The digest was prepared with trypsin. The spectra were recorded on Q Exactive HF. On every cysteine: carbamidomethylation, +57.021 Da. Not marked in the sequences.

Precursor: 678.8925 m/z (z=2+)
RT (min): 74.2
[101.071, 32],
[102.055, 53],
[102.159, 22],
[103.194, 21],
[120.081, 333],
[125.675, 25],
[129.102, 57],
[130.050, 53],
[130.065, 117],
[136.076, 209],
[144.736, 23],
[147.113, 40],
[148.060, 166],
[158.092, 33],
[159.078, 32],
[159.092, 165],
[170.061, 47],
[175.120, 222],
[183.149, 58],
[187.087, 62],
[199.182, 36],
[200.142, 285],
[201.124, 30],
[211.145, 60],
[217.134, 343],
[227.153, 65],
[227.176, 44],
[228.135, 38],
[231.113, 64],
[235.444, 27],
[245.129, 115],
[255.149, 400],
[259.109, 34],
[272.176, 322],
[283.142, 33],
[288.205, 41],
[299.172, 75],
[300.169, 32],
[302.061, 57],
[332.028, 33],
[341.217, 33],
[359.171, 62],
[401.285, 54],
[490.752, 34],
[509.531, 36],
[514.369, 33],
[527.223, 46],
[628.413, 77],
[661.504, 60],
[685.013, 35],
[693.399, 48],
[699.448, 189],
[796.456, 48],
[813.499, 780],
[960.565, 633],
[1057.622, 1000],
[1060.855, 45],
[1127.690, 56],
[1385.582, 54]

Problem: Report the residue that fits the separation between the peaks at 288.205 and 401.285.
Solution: Delta = 113.080; match: leucine or isoleucine (L/I) (residue mass 113.084).

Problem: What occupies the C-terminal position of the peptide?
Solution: That is arginine (R).

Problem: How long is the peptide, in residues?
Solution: Residues: 11.

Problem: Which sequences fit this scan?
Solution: WLPFNANILLR
Probability correct: 0.99

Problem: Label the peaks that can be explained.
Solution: 175.120 y1; 288.205 y2; 401.285 y3; 514.369 y4; 628.413 y5; 699.448 y6; 813.499 y7; 960.565 y8; 1057.622 y9; 300.169 b2; 158.092 y1-NH3; 796.456 y7-NH3; 272.176 a2; 183.149 internal LP-CO; 199.182 internal IL-CO; 211.145 internal LP; 217.134 internal PF-CO; 227.176 internal IL; 228.135 internal NI; 245.129 internal PF; 299.172 internal ANI; 341.217 internal NIL; 359.171 internal PFN; 120.081 imm(F); 159.092 imm(W)